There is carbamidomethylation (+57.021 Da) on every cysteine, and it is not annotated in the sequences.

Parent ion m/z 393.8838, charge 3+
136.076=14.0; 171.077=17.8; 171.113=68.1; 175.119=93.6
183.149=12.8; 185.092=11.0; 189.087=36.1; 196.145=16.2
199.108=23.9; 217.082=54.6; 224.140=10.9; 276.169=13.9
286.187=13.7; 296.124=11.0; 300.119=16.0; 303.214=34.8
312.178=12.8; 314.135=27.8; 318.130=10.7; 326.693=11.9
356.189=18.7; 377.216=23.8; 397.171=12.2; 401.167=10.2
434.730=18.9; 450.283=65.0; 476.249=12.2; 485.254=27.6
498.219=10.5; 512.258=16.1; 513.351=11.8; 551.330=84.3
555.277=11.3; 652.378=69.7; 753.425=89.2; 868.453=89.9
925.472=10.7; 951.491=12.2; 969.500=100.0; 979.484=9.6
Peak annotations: y1 at 175.119; y2 at 303.214; y3 at 450.283; y4 at 551.330; y4++ at 276.169; y5 at 652.378; y5++ at 326.693; y6 at 753.425; y6++ at 377.216; y7 at 868.453; y7++ at 434.730; y8 at 969.500; y8++ at 485.254; y9+++ at 356.189; y2-NH3 at 286.187; y8-H2O at 951.491; y8-H2O++ at 476.249; a2 at 183.149; int PT-CO at 171.113; int TD-CO at 189.087; int PT at 199.108; int TD at 217.082; int PTD-H2O at 296.124; int TDT-H2O at 300.119; int PTD at 314.135; int TDT at 318.130
Suggested sequence: LPTDTTTFKR (confidence 99%)
Mods: none
Elemental formula: C52H86N14O17
Bonds covered: 9 of 9
Taxon: Homo sapiens
Observed mass: 1178.630 Da
Residues the ladder does not order: none

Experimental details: organism=Homo sapiens. Recorded for this sample: clinical group: histologically normal; time: fetal; material: ovary; extract: SDS-PAGE gel protein fractionation; method: gel fractionation, LTQ Orbitrap Velos; fraction: 15. Fragmentation method: HCD.